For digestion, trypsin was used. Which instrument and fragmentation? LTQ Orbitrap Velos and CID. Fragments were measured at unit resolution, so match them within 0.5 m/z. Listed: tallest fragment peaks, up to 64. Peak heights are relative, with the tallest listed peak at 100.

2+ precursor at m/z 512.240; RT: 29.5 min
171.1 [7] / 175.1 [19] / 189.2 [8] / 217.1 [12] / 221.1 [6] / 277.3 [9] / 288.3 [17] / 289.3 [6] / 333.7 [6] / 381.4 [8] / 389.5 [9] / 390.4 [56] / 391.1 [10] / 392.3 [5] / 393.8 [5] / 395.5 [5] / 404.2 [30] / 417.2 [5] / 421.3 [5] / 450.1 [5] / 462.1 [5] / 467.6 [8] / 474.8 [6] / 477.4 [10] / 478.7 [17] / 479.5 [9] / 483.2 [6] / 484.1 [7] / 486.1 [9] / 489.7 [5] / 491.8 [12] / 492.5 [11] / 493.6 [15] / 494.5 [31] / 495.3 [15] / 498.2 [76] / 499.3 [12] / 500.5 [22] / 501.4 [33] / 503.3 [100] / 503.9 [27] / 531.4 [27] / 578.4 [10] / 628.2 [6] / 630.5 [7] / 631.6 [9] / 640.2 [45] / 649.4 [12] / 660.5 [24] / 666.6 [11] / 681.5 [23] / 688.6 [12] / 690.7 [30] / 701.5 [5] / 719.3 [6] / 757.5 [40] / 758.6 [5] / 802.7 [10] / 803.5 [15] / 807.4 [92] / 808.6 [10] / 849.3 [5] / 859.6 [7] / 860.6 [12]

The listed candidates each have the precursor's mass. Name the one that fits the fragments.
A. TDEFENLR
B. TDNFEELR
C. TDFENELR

The answer is C. A count of matched b and y ions gives 9 for A, 9 for B and 11 for C.

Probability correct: 0.99
Assignments: 175.1: y1; 288.3: y2; 417.2: y3; 531.4: y4; 660.5: y5; 807.4: y6; 404.2: y6++; 462.1: y7++; 217.1: b2; 849.3: b7; 719.3: b6-NH3; 189.2: a2; 503.3: precursor-H2O++